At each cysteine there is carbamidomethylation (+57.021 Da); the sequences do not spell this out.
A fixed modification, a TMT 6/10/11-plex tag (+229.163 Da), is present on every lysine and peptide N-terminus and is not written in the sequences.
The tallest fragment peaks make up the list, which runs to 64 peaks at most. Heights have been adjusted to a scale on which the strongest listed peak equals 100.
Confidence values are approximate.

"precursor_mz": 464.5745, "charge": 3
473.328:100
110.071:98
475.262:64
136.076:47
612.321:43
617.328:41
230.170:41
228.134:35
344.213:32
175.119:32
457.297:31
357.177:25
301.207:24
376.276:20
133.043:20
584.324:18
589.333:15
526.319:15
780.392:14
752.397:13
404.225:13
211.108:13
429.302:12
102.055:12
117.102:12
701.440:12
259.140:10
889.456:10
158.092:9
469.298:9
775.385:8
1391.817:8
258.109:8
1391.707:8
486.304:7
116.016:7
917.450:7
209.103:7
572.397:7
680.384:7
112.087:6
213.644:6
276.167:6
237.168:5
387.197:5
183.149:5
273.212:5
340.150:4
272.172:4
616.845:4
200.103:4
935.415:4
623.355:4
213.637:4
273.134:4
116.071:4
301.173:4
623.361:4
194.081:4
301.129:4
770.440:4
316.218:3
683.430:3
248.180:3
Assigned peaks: y1+ at 175.12, y2+ at 276.17, y3+ at 404.23, y4+ at 475.26, y5+ at 612.32, y6+ at 775.39, y7+ at 935.42, b1+ at 344.21, b2+ at 457.30, b3+ at 617.33, b4+ at 780.39, b5+ at 917.45, y1-NH3+ at 158.09, y2-NH3+ at 259.14, y3-NH3+ at 387.20, a1+ at 316.22, a2+ at 429.30, a3+ at 589.33, a4+ at 752.40, a5+ at 889.46, precursor+ at 1391.71, int AQ at 200.10, int HA at 209.10, int YH-CO at 273.13, int YH at 301.13, immonium H at 110.07, immonium R-NH3 at 112.09, immonium C(cam) at 133.04, immonium Y at 136.08, whole tag at 230.17
Hits:
- NLCYHAQTR	0.99
Calculated monoisotopic mass: 1390.6979 Da | Precursor error: +2.7 ppm | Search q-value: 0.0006 | Observed mass: 1390.702 Da

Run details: The specimen is from Homo sapiens. Experimental condition: material: esophageal biopsy; multiplexed: Barrett's esophagus, paired adjacent normal and non-Barrett's control biopsies. Proteolysis: trypsin. What were the spectra measured on? Q Exactive HF-X. The software merged each recognised isotope cluster into one peak at charge 1.